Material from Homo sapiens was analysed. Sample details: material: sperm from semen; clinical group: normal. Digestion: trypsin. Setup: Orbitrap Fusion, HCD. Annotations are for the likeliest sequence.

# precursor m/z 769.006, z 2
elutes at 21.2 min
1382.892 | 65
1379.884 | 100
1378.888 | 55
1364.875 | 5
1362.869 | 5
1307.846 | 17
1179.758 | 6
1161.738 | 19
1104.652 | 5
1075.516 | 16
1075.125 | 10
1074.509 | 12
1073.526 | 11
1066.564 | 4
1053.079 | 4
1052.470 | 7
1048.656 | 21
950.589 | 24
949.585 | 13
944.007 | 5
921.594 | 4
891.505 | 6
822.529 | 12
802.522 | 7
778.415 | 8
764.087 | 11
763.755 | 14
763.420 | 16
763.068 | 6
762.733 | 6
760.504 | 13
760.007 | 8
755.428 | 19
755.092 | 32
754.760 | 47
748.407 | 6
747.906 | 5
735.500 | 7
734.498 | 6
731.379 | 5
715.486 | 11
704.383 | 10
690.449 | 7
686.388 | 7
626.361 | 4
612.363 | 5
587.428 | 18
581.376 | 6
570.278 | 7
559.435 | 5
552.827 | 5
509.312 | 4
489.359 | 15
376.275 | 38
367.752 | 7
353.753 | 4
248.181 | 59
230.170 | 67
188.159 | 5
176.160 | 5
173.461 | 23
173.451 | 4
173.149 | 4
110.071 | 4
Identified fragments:
mz,ion
230.170,whole tag
376.275,y(1)+
489.359,y(2)+
559.435,a(1)+
581.376,b(6)++
587.428,b(1)+
715.486,b(2)+
735.500,y(4)+
760.007,prec-H2O++
760.504,prec-H2O++ isotope
802.522,b(3)+
822.529,y(5)+
921.594,a(4)+
949.585,b(4)+
950.589,y(6)+
1048.656,b(5)+
1161.738,b(6)+
Suggested sequence: [+229.1629]-K[+229.1629]QSFVLK[+229.1629] (prob. 99%)
Mods: a TMT 6/10/11-plex tag on the N-terminus, a TMT 6/10/11-plex tag on K1 and a TMT 6/10/11-plex tag on K7 | Molecular formula: C64[13C]12H128N13[15N]3O16 | Monoisotopic mass: 1536.0008 Da | Share of listed intensity explained: 30% | Bonds covered: 6 of 6 | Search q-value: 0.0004 | Source protein: Rho GDP-dissociation inhibitor 1 (ARHGDIA, P52565) | Observed mass: 1535.997 Da